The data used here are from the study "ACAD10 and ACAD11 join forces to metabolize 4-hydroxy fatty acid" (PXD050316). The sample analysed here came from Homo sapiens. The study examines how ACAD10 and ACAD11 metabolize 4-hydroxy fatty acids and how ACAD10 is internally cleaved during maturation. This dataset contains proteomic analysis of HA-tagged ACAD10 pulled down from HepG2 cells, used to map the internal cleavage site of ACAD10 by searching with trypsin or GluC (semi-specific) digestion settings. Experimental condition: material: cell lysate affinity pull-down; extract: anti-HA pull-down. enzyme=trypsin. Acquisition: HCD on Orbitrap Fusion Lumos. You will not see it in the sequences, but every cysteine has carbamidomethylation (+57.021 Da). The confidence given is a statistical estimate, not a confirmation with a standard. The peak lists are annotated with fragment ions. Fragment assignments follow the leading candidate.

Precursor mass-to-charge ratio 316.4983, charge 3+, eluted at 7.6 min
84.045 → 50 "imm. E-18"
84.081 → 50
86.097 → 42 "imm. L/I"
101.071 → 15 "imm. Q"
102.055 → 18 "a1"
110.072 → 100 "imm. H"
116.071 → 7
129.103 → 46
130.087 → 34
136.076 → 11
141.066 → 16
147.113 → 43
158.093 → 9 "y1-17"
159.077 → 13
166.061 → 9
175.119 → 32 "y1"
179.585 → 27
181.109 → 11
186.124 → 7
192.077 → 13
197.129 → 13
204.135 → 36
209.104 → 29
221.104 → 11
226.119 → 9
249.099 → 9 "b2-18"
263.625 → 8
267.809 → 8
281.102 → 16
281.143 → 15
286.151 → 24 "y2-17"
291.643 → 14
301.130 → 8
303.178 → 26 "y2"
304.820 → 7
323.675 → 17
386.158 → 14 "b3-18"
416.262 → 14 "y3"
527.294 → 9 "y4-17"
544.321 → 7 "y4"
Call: EHHQLQR (0.99)
Calculated mass: 946.4733 Da
Precursor mass error: -0.3 ppm
Explained intensity: 44%
Protein: Dehydrogenase/reductase SDR family member 2, mitochondrial (DHRS2, Q13268)
Residues: 238-244
Residues the ladder does not order: E1-H3